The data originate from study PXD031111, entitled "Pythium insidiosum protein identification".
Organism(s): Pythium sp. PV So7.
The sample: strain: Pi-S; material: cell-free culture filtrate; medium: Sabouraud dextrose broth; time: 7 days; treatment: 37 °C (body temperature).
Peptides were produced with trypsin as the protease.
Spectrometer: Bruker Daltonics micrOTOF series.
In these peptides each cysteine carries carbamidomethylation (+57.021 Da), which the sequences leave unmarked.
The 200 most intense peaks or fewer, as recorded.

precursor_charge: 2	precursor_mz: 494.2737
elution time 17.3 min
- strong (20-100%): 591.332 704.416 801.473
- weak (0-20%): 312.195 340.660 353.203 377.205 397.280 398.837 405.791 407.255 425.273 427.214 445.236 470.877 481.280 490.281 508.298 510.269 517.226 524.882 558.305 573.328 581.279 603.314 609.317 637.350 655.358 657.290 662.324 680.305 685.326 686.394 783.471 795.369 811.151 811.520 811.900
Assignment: ADPLTITEK
Reliability: confident, 99%
Chemical formula: C43H74N10O16
Share of listed intensity explained: 73%
Bonds covered: 5 of 8
Observed mass: 986.533 Da
Order not shown by the fragments: A1-D2, T7-K9
Interpreted peaks:
mz,ion
377.21,y(3)+
425.27,internal PLTI
427.21,internal DPLT
490.28,y(4)+
573.33,y(5)-H2O+
591.33,y(5)+
686.39,y(6)-H2O+
704.42,y(6)+
783.47,y(7)-H2O+
801.47,y(7)+